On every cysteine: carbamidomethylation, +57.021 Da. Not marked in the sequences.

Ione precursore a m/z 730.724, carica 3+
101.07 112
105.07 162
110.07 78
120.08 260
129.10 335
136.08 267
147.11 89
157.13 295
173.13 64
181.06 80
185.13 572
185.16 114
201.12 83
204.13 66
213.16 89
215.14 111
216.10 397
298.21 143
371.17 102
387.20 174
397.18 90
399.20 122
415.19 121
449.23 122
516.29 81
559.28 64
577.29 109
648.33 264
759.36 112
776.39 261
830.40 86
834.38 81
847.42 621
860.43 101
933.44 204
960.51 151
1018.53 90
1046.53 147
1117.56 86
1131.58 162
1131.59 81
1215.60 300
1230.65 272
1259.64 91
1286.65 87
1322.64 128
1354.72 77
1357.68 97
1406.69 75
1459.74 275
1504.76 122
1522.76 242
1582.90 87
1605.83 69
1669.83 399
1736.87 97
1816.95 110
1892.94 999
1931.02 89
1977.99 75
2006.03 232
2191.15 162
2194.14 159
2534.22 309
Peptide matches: {"AILPCIKGYDVIAQAQSGTGK": 0.50, "AIIPCIKGYDVIAQAQSGTGK": 0.50}
The sequence fits with Ile and with Leu.
Measured neutral mass: 2189.150 Da
Identified fragments (best match):
mz,ion
101.07,Imm-Q
129.10,y1-H2O
136.08,Imm-Y
147.11,y1
157.13,a2
185.13,b2
185.16,VI-CO internal
204.13,y2
213.16,VI internal
216.10,QS internal
298.21,b3
371.17,LPC internal
399.20,AQAQ internal
415.19,QAQS internal
449.23,y5
559.28,y6-H2O
577.29,y6
648.33,y7
759.36,y8-NH3
776.39,y8
830.40,y9-NH3
847.42,y9
960.51,y10
1131.59,b10
1230.65,b11
1504.76,y15-H2O
1892.94,y18
2006.03,y19

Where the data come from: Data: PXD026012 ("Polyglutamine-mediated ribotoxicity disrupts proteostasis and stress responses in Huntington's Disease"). Species listed for the study: Homo sapiens and Mus musculus. Sample conditions: method: HCD, Orbitrap MS/MS peak list (MaxQuant). Peptides were produced with trypsin as the protease. Fragment peaks have been charge-reduced to 1+ wherever their charge could be determined.